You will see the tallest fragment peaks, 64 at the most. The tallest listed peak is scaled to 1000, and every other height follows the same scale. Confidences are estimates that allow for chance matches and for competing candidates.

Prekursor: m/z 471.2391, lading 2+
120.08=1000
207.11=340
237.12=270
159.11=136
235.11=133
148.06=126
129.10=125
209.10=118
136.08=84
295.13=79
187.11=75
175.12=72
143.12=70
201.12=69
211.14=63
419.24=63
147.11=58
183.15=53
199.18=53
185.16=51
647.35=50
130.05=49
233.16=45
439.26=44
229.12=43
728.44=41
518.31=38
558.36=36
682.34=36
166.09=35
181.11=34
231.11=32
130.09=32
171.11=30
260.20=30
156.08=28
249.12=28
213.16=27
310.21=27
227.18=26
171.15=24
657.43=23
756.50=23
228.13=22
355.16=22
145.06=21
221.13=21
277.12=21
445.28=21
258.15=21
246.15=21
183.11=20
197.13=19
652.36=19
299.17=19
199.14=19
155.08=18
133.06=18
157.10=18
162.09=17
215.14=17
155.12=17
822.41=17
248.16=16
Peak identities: [(120.08, "immonium F"), (148.06, "y1"), (209.10, "b2"), (295.13, "y2"), (419.24, "b4"), (647.35, "b6"), (130.05, "y1-H2O"), (439.26, "internal PLVE"), (518.31, "b5"), (181.11, "a2"), (310.21, "internal PLV"), (277.12, "y2-H2O")]
Leading candidate: HAPLVEFE [0.98]
Mods: none
Elemental formula: C44H64N10O13
Calculated mass: 940.4654 Da
Share of listed intensity explained: 39%
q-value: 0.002
Observed mass: 940.464 Da
Specificity: one end was not made by the enzyme
Stretches of unproven order: H1-A2, P3-L4

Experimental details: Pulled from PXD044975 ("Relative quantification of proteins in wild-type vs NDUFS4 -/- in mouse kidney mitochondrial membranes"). This one is from Mus musculus. Recorded for this sample: material: kidney mitochondrial membranes; genotype: wild type; health: healthy; time: age 4-5 weeks. The digesting enzyme was trypsin. For these measurements the instrument was Q Exactive HF and fragmentation was done by HCD.